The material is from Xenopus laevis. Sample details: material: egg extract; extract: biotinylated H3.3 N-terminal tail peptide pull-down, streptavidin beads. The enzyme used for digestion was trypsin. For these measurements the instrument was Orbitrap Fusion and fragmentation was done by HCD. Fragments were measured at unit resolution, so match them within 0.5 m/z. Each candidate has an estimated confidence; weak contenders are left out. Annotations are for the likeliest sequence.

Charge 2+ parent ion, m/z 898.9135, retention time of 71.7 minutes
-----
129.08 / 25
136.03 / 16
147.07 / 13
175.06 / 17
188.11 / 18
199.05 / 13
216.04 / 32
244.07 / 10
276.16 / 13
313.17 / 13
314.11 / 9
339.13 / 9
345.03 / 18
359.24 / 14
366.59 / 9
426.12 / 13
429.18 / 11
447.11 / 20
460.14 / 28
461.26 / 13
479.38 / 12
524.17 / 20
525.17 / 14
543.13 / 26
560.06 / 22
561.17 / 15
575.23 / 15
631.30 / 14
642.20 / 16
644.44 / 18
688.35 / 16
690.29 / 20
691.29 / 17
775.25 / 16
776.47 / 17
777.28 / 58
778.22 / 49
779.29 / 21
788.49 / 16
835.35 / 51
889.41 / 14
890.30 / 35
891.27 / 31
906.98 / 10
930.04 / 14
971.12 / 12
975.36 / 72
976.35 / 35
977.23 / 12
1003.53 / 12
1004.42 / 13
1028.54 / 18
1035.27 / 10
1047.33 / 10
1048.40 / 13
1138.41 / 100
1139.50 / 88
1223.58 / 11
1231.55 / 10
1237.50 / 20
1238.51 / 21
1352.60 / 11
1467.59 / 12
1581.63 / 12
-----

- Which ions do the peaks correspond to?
  y1 at 147.07; y3 at 359.24; y4 at 460.14; y5 at 575.23; y6 at 688.35; y9 at 975.36; y10 at 1138.41; y11 at 1237.50; y12 at 1352.60; y14 at 1581.63; b2 at 216.04; b5 at 560.06; y1-H2O at 129.08; b2-NH3 at 199.05; b5-NH3 at 543.13; b6-NH3 at 642.20; a2 at 188.11; immonium Y at 136.03; y9 13C at 976.35; y10 13C at 1139.50

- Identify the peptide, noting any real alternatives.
  NTDNDVYGDDLDTLVK
ID confidence: 99%